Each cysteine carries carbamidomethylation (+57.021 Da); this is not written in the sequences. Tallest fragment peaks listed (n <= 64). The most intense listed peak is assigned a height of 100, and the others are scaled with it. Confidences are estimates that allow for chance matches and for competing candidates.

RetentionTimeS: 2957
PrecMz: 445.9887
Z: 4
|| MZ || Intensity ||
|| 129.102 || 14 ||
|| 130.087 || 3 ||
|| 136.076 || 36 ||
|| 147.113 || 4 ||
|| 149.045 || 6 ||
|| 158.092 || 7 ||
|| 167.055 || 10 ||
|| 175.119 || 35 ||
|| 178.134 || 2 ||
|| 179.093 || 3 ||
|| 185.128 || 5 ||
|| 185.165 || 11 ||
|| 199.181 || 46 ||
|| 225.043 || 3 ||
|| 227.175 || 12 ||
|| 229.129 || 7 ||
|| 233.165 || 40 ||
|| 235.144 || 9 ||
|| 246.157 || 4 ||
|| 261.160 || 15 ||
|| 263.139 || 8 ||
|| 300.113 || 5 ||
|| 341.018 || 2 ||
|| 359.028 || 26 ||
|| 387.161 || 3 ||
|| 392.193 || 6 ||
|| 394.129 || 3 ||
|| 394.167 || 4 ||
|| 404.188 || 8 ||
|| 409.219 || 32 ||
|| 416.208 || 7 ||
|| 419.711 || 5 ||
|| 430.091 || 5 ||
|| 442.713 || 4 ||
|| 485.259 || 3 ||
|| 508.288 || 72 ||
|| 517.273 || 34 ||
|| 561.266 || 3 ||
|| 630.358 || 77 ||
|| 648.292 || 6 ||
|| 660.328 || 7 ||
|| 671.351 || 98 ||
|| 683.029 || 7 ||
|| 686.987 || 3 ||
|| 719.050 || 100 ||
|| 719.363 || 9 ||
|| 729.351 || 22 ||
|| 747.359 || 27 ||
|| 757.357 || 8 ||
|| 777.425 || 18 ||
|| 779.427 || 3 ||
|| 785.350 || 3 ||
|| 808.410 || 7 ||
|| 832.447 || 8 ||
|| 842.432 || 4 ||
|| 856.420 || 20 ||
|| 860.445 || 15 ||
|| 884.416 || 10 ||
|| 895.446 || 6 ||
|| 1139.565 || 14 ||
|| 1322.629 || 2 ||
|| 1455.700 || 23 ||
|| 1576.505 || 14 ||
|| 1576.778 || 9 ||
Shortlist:
  LLVCRPFSHYVYAR, near certain, 99%
Chemical formula: C83H125N23O19S | Monoisotopic mass: 1779.9243 Da | Explained intensity: 40% | Backbone bonds with an ion: 10 of 13 | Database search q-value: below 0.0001 | Species: Schistosoma mansoni | Measured neutral mass: 1779.926 Da | Order taken from the database: C4-R5, P6-F7
Fragment assignments:
Y immonium 136.08
y1-17 158.09
y1 175.12
a2 199.18
b2 227.18
y2-17 229.13
y2 246.16
y3-17 392.19
y3 409.22
int. VCR 416.21
y4 508.29
y5 671.35
y6 808.41
y7 895.45
y9 1139.57
y11 1455.70

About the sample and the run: The sample comes from Schistosoma mansoni. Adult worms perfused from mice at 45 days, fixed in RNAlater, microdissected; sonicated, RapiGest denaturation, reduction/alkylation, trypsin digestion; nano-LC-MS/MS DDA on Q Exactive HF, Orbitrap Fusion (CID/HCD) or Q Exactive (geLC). The digesting enzyme was trypsin.